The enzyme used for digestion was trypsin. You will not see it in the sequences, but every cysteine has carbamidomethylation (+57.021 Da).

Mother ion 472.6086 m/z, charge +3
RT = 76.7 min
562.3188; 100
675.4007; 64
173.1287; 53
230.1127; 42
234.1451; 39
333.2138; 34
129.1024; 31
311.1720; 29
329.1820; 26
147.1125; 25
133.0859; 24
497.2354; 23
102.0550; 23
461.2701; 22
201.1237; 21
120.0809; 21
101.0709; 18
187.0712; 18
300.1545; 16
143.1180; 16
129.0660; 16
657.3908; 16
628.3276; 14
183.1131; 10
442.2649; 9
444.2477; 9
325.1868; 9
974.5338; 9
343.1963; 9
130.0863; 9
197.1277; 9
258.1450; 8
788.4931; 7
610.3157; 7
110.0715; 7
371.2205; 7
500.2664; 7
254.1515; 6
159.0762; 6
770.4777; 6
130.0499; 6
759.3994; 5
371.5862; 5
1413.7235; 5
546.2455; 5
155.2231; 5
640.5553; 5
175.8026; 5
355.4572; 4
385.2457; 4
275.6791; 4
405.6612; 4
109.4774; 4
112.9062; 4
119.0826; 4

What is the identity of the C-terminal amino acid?
Lysine, i.e. K.

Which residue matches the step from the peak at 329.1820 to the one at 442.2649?
gap=113.0829; residue=leucine or isoleucine (L/I); residue mass=113.0841

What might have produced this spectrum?
AGISLGEILTQVSK
Estimated probability: 0.99

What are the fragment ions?
y5+ 562.3188; y6+ 675.4007; internal IS-CO 173.1287; internal TQ 230.1127; y2+ 234.1451; y3+ 333.2138; y1-H2O+ 129.1024; b4-H2O+ 311.1720; b4+ 329.1820; y1+ 147.1125; Imm-E 102.0550; y4+ 461.2701; internal IS 201.1237; a2+ 101.0709; internal GE 187.0712; internal LGE 300.1545; b2+ 129.0660; y6-H2O+ 657.3908; b7+ 628.3276; internal IS-H2O 183.1131; b5+ 442.2649; y4-NH3+ 444.2477; internal LTQ-H2O 325.1868; internal LTQ 343.1963; y1-NH3+ 130.0863; internal GIS 258.1450; y7+ 788.4931; b7-H2O+ 610.3157; internal GE-CO 159.0762; y7-H2O+ 770.4777

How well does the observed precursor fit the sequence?
The calculated m/z is 472.6083, so the error is +0.6 ppm.

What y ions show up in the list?
y1, y2, y3, y4, y5, y6 and y7.

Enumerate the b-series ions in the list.
b2, b4, b5 and b7.